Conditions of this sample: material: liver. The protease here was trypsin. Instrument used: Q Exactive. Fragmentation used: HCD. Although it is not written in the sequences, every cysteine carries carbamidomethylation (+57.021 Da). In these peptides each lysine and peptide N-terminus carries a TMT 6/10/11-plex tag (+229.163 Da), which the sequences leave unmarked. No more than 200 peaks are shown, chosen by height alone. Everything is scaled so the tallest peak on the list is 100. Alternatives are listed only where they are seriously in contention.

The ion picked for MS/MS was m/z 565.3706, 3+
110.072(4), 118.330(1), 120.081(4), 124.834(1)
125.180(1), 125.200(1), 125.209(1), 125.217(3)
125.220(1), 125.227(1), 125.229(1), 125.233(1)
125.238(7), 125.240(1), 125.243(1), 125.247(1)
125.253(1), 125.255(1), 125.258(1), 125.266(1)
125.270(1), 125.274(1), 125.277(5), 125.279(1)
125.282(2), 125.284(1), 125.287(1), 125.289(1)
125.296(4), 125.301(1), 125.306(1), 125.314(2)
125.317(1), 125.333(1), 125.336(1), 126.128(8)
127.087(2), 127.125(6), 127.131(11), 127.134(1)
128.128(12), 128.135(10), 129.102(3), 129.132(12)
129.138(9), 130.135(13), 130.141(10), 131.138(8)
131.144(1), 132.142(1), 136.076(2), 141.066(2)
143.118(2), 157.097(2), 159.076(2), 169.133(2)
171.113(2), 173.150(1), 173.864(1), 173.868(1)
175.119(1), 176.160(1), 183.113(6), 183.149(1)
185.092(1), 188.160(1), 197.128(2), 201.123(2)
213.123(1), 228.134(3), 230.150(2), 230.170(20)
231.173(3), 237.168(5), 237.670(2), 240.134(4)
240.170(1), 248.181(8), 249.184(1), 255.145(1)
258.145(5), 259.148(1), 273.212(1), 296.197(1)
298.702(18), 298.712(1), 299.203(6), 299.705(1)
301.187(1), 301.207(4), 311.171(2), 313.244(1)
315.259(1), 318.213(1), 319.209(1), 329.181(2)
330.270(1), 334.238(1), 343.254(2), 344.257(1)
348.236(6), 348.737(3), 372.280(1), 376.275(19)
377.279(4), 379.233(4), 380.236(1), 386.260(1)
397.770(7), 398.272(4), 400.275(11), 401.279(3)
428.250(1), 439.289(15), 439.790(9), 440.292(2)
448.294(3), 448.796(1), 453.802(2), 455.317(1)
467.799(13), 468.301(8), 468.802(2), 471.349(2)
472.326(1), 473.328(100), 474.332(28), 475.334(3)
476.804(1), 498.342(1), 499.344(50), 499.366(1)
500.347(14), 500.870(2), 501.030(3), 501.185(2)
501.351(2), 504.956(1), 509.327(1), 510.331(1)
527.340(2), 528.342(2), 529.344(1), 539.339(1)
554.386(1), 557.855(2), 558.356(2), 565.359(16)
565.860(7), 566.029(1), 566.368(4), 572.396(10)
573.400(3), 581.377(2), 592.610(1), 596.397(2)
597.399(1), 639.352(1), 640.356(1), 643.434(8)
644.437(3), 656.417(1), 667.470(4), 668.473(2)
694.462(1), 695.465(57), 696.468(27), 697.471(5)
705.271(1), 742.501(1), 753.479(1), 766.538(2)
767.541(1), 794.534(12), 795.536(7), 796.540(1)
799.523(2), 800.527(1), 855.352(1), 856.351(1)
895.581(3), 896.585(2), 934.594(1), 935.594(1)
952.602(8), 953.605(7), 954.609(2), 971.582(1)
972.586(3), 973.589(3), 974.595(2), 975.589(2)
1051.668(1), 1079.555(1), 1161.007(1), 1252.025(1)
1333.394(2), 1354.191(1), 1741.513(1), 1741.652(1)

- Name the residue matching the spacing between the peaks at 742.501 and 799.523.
  gap=57.022; residue=glycine (G); residue mass=57.021

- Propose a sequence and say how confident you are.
  - AVVPVVTGVAVPK - near certain, 99%

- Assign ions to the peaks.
  126.128 [reporter ion], 127.125 [reporter ion], 127.131 [reporter ion], 127.134 [reporter ion], 128.128 [reporter ion], 128.135 [reporter ion], 129.102 [int(GV-CO)], 129.132 [reporter ion], 129.138 [reporter ion], 130.135 [reporter ion], 130.141 [reporter ion], 131.138 [reporter ion], 131.144 [reporter ion], 132.142 [reporter ion M+1], 141.066 [int(TG-H2O)], 143.118 [int(VA-CO)], 157.097 [int(GV)], 159.076 [int(TG)], 169.133 [int(VP-CO)], 171.113 [int(VA)], 183.113 [int(VT-H2O)], 197.128 [int(VP)], 201.123 [int(VT)], 228.134 [int(GVA)], 230.170 [tag ion], 231.173 [tag ion M+1], 237.168 [y2^2], 237.670 [y2^2 M+1], 240.134 [int(VTG-H2O)], 258.145 [int(VTG)], 259.148 [int(VTG) M+1], 273.212 [a1], 296.197 [int(VVP)], 301.207 [b1], 329.181 [int(TGVA)], 372.280 [a2], 376.275 [y1], 377.279 [y1 M+1], 400.275 [b2], 401.279 [b2 M+1], 455.317 [y2-H2O], 471.349 [a3], 473.328 [y2], 474.332 [y2 M+1], 475.334 [y2 M+2], 499.344 [b3], 500.347 [b3 M+1], 554.386 [y3-H2O], 572.396 [y3], 573.400 [y3 M+1], 596.397 [b4], 597.399 [b4 M+1], 643.434 [y4], 644.437 [y4 M+1], 667.470 [a5], 668.473 [a5 M+1], 695.465 [b5], 696.468 [b5 M+1], 697.471 [b5 M+2], 742.501 [y5], 766.538 [a6], 767.541 [a6 M+1], 794.534 [b6], 795.536 [b6 M+1], 796.540 [b6 M+2], 799.523 [y6], 800.527 [y6 M+1], 895.581 [b7], 896.585 [b7 M+1], 934.594 [b8-H2O], 935.594 [b8-H2O M+1], 952.602 [b8], 953.605 [b8 M+1], 954.609 [b8 M+2], 1051.668 [b9]

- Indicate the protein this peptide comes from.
  glutathione transferase (gstt1a, A0A8C4ZAR0), residues 120 to 132.

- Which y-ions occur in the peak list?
  y1, y2, y3, y4, y5 and y6.

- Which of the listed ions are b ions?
  b1, b2, b3, b4, b5, b6, b7, b8 and b9.

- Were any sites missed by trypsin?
  Zero missed sites.